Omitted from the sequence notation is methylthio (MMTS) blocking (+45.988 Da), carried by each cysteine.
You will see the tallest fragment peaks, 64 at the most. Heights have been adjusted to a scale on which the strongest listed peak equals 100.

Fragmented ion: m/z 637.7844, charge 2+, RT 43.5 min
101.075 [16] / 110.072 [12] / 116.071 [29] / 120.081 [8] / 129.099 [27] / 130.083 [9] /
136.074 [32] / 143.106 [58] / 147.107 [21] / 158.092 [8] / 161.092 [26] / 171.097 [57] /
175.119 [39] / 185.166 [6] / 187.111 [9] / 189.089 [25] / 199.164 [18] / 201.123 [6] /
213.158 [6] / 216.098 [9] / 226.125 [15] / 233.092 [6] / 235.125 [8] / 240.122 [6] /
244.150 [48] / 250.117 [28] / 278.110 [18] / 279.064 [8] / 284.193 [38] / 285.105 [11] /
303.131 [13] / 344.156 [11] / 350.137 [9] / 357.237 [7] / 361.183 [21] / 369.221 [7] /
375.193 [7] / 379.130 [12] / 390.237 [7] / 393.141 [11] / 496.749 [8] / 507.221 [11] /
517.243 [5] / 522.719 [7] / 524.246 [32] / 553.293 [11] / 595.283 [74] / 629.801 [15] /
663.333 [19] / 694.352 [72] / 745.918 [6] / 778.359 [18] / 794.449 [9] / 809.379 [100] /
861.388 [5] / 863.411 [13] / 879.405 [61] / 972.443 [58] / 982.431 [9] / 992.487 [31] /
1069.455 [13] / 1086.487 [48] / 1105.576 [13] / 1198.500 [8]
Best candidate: STNYDVAYGER
Chance of being right: 0.99
Other candidates: nothing close
Modifications: none
Elemental formula: C54H79N15O21
Calculated monoisotopic mass: 1273.5575 Da
Mass error: -2.5 ppm
Intensity explained: 45%
Cleavages seen: 8 of 10
Measured neutral mass: 1273.554 Da
Residues the ladder does not order: S1-T2, G9-E10
Fragment matches: {"136.074": "Y immonium", "158.092": "y(1)-NH3", "161.092": "a(2)", "175.119": "y(1)", "189.089": "b(2)", "216.098": "int(TN)", "303.131": "b(3)", "344.156": "y(3)-NH3", "350.137": "int(YGE)", "361.183": "y(3)", "393.141": "int(NYD)", "507.221": "y(4)-NH3", "524.246": "y(4)", "595.283": "y(5)", "694.352": "y(6)", "809.379": "y(7)", "972.443": "y(8)", "1069.455": "y(9)-NH3", "1086.487": "y(9)"}

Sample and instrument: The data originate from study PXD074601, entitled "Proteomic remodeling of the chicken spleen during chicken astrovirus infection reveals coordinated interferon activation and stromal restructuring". Source species: Gallus gallus. Sample details: strain: specific-pathogen-free White Leghorn; material: spleen; time: 4 days post-infection. Proteins were proteolysed with trypsin. These spectra were measured on Q Exactive.